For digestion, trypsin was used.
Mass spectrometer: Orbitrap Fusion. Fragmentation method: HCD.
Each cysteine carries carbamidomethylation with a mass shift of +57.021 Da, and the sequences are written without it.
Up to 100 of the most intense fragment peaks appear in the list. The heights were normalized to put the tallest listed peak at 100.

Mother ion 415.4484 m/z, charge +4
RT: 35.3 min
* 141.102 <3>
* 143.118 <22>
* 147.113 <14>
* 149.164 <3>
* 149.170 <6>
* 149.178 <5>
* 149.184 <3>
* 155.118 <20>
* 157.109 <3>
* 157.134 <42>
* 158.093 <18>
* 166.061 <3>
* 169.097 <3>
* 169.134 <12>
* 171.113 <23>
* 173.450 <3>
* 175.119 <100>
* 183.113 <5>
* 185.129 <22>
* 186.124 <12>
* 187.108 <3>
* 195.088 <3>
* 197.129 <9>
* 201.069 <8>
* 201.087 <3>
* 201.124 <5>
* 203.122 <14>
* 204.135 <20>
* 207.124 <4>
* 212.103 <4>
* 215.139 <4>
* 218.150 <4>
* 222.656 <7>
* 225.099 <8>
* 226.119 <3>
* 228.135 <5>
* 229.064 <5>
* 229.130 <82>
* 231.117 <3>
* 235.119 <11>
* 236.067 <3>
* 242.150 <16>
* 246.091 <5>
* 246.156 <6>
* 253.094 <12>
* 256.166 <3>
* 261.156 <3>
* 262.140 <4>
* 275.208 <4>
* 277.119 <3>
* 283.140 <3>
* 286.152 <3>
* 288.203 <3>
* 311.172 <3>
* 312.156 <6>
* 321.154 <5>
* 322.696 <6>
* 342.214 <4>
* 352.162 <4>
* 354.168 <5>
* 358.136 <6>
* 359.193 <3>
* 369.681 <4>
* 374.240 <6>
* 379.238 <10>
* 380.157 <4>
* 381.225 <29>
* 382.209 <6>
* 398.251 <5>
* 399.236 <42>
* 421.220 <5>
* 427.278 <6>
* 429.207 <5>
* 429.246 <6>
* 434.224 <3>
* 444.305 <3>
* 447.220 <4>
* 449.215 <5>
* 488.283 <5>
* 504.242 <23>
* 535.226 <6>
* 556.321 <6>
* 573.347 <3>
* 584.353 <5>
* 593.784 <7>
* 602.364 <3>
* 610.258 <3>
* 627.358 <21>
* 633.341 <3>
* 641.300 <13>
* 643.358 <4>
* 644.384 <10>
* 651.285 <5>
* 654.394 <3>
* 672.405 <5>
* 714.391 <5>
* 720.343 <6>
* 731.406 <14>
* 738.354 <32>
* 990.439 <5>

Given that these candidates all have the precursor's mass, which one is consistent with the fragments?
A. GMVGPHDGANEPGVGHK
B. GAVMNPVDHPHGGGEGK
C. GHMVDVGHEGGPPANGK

Final answer: B, GAVMNPVDHPHGGGEGK.

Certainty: secure
Marked peaks: 147.113 [y1], 204.135 [y2], 447.220 [y5], 504.242 [y6], 641.300 [y7], 321.154 [y7²⁺], 738.354 [y8], 369.681 [y8²⁺], 990.439 [y10], 593.784 [y12²⁺], 228.135 [b3], 186.124 [y2-H2O], 187.108 [y2-NH3], 429.207 [y5-H2O], 720.343 [y8-H2O]
Probable second peptide in the scan: ALAEIRR [z=2] - 175.119 [y1], 185.129 [b2], 256.166 [b3], 444.305 [y3], 573.347 [y4], 644.384 [y5], 654.394 [b6]